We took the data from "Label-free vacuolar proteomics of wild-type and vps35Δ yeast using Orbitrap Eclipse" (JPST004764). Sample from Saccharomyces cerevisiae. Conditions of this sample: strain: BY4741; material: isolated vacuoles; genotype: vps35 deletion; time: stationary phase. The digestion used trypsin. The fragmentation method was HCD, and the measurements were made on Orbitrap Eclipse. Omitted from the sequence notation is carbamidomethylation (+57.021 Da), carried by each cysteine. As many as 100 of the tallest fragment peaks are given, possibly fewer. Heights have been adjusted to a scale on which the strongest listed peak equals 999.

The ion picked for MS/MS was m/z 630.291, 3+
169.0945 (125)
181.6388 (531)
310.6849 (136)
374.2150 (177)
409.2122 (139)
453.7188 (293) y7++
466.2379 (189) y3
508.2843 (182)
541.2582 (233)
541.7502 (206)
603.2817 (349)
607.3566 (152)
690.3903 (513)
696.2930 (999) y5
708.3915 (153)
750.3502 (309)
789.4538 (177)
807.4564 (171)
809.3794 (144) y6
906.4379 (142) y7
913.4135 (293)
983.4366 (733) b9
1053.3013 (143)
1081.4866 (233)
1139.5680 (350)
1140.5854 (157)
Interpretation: SDTVHLTDNPLDDYQR (prob. 85%)
Mods: none
Calculated mass: 1887.8599 Da
Intensity explained: 35%
From protein: Transcriptional repressor XBP1 (XBP1, P40489)
Protein positions: 10-25
Protein's organism: Saccharomyces cerevisiae
Neutral mass: 1887.851 Da
Termini: one end was not made by the enzyme